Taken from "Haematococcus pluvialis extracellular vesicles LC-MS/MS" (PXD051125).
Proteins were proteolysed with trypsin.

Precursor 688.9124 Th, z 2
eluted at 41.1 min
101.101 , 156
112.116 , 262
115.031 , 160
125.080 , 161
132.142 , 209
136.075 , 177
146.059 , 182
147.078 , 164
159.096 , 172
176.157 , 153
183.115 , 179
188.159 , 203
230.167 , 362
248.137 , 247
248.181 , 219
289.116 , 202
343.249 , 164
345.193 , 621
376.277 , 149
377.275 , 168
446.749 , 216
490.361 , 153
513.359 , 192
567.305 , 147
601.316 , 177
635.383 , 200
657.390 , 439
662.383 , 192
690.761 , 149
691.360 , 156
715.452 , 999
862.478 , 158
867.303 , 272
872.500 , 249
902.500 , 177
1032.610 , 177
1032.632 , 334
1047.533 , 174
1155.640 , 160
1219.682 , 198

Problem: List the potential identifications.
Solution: [TMT6plex]-N[Deamidated]GFIPIEK[TMT6plex]
Confidence: 0.90

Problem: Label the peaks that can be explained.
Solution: y(4) at 715.452 | b(1) at 345.193 | y(7) at 1032.632 | b(6) at 872.500 | b(4) at 662.383 | y(1) at 376.277

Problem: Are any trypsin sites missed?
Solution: It has none.

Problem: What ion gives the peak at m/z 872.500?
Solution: m/z: 872.500 | Ion: b(6) | Description: the first 6 residues (NGFIPI), charge 1+

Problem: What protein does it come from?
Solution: Small ribosomal subunit protein uS2c (rps2, A0A2K9YRY2, Haematococcus lacustris), residues 587 to 594.

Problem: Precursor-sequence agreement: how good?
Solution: Since the calculated m/z is 688.9131, the error works out to -1.1 ppm.